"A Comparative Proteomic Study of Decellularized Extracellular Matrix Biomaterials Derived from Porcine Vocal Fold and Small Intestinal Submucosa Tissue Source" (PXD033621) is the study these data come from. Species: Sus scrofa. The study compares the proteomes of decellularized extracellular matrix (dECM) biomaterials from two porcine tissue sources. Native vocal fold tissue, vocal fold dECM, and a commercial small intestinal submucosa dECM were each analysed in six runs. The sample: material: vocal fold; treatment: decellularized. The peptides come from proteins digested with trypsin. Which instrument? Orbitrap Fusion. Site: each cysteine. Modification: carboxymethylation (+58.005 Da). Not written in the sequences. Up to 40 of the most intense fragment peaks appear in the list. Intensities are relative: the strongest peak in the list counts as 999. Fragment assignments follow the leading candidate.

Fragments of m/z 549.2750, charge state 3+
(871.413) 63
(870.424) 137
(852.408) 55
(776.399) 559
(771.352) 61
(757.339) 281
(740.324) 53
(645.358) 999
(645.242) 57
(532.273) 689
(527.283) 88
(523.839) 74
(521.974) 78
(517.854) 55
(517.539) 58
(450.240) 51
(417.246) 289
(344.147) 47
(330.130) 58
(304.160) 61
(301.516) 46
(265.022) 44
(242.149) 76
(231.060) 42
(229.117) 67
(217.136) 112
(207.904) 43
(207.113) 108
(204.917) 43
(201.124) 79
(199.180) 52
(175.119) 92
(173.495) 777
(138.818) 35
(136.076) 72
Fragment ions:
175.119	y_1
201.124	int. EV-28
229.117	int. EV
231.060	int. DD
242.149	b_2
304.160	y_2
330.130	int. VDD
344.147	int. EVD
417.246	y_3
527.283	b_5
532.273	y_4
645.358	y_5
757.339	b_7
776.399	y_6
852.408	b_8-18
870.424	b_8
Assignment: LQGEVDDLMLDLER
Estimated confidence: 99%
Modifications: none | Elemental formula: C69H116N18O26S | Theoretical neutral mass: 1644.8029 Da | Backbone bonds with an ion: 9 of 13 | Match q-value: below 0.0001 | Precursor neutral mass: 1644.803 Da